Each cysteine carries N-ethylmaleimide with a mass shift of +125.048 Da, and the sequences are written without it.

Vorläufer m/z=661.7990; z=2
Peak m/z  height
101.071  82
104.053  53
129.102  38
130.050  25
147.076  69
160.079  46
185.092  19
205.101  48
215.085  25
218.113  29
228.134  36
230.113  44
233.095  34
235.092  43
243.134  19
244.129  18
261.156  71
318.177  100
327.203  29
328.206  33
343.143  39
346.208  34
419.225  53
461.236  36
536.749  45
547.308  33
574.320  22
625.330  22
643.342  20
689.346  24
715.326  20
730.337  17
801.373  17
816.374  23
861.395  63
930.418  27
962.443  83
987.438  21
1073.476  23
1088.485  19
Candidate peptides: {"MTQTGDDLDKAQ": "confident, 99%"}
Molecular formula: C52H87N15O23S
Precursor mass error: +1.1 ppm
Share of listed intensity explained: 53%
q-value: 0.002
Protein: Tropomyosin isoforms a/b/d/f (lev-11, Q22866)
Protein positions: 50-61
Measured neutral mass: 1321.583 Da
Order not shown by the fragments: M1-T2, G5-D6
Identified fragments: 101.071 [immonium Q]; 104.053 [immonium M]; 130.050 [y1-NH3]; 147.076 [y1]; 205.101 [a2]; 215.085 [b2-H2O]; 218.113 [y2]; 230.113 [internal TQ]; 233.095 [b2]; 244.129 [internal DK]; 343.143 [b3-H2O]; 346.208 [y3]; 461.236 [y4]; 536.749 [y10-H2O^2]; 574.320 [y5]; 689.346 [y6]; 861.395 [y8]; 962.443 [y9]; 1073.476 [y10-NH3]

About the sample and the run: Sample from Caenorhabditis elegans. Recorded for this sample: material: whole worms; genotype: wild type; time: day 5 of adulthood; extract: diGly (K-ε-GG) peptide enrichment; treatment: vector RNAi (control). Proteolysis: trypsin. Instrument: Q Exactive HF, HCD.